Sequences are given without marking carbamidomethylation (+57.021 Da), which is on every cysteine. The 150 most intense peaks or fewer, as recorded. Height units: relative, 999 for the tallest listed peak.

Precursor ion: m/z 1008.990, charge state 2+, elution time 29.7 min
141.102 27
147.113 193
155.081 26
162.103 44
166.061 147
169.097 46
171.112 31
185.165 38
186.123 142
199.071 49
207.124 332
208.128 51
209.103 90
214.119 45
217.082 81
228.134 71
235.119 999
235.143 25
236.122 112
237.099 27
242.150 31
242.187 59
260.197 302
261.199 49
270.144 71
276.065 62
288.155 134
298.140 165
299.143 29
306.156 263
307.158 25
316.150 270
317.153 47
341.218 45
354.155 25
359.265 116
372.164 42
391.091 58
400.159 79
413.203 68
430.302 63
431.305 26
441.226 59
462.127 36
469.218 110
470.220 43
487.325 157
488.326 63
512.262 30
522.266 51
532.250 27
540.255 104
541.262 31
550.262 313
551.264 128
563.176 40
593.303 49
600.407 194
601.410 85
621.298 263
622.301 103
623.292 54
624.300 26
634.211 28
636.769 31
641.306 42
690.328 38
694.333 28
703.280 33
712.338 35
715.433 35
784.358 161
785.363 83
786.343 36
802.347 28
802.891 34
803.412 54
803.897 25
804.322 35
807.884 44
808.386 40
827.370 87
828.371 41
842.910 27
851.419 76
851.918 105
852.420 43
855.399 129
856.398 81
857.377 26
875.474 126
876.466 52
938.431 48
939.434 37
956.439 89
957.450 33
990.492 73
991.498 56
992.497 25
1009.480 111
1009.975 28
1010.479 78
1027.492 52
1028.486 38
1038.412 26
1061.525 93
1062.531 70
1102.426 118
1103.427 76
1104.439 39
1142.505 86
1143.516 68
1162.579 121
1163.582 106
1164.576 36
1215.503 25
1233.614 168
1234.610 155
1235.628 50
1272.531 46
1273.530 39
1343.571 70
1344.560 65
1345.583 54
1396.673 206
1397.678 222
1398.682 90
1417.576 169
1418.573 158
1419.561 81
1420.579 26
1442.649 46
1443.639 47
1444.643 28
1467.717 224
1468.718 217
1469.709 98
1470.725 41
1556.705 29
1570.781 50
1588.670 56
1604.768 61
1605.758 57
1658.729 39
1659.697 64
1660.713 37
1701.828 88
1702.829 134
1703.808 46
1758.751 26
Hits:
#1 (fo)-STVPHAYATADCDLGAVLK 0.85
#2 S(fo)TVPHAYATADCDLGAVLK 0.05
The site of the modification is ambiguous.
Mods: formylation on the N-terminus
Formula: C87H137N23O30S
Calculated monoisotopic mass: 2015.9622 Da
Backbone bonds with an ion: 17 of 18
Source protein: Pyruvate dehydrogenase protein X component, mitochondrial (Pdhx, Q8BKZ9)
Protein's organism: Mus musculus
Measured neutral mass: 2015.965 Da
Ion assignments (top candidate):
- 147.113: y_1+
- 171.112: internal-LG
- 199.071: b_2-H2O+
- 207.124: internal-PH-CO
- 208.128: internal-PH-CO iso1
- 209.103: internal-HA
- 217.082: b_2+
- 228.134: internal-GAV
- 235.119: internal-PH
- 236.122: internal-PH iso1
- 242.150: internal-LGA
- 242.187: y_2-H2O+
- 260.197: y_2+
- 261.199: y_2+ iso1
- 276.065: internal-DC
- 288.155: a_3+
- 298.140: b_3-H2O+
- 299.143: b_3-H2O+ iso1
- 306.156: internal-PHA
- 307.158: internal-PHA iso1
- 316.150: b_3+
- 317.153: b_3+ iso1
- 341.218: internal-LGAV
- 359.265: y_3+
- 372.164: internal-HAY
- 391.091: internal-DCD
- 413.203: b_4+
- 430.302: y_4+
- 431.305: y_4+ iso1
- 462.127: internal-ADCD
- 469.218: internal-PHAY
- 470.220: internal-PHAY iso1
- 487.325: y_5+
- 488.326: y_5+ iso1
- 522.266: y_10-H2O++
- 532.250: b_5-H2O+
- 540.255: internal-PHAYA
- 541.262: internal-PHAYA iso1
- 550.262: b_5+
- 551.264: b_5+ iso1
- 593.303: a_6+
- 600.407: y_6+
- 601.410: y_6+ iso1
- 621.298: b_6+
- 622.301: b_6+ iso1
- 641.306: internal-PHAYAT
- 690.328: y_13-NH3++
- 715.433: y_7+
- 784.358: b_7+
- 785.363: b_7+ iso1
- 802.891: y_15++
- 842.910: y_16-NH3++
- 851.419: y_16++
- 851.918: y_16++ iso1
- 852.420: y_16++ iso2
- 855.399: b_8+
- 856.398: b_8+ iso1
- 875.474: y_8+
- 938.431: b_9-H2O+
- 939.434: b_9-H2O+ iso1
- 956.439: b_9+
- 957.450: b_9+ iso1
- 990.492: y_9+
- 991.498: y_9+ iso1
- 992.497: y_9+ iso2
- 1027.492: b_10+
- 1028.486: b_10+ iso1
- 1061.525: y_10+
- 1062.531: y_10+ iso1
- 1142.505: b_11+
- 1143.516: b_11+ iso1
- 1162.579: y_11+
- 1163.582: y_11+ iso1
- 1164.576: y_11+ iso2
- 1233.614: y_12+
- 1234.610: y_12+ iso1
- 1396.673: y_13+
- 1397.678: y_13+ iso1
- 1398.682: y_13+ iso2
- 1417.576: b_13+
- 1418.573: b_13+ iso1
- 1467.717: y_14+
- 1468.718: y_14+ iso1
- 1604.768: y_15+
- 1658.729: b_16+
- 1701.828: y_16+
- 1702.829: y_16+ iso1

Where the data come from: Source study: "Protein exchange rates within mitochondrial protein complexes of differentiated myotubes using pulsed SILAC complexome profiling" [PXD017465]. This one is from Mus musculus. Mitochondria isolated, digitonin-solubilised, blue native PAGE, 48 gel slices, in-gel trypsin digestion, LC-MS/MS on Q Exactive, MaxQuant iBAQ. Experimental condition: strain: C2C12; material: differentiated myotubes, mitochondrial fraction; treatment: pulsed SILAC heavy arginine and lysine; time: 6 hours labelling. Cleavage enzyme: trypsin. Mass spectrometer Q Exactive, fragmentation HCD.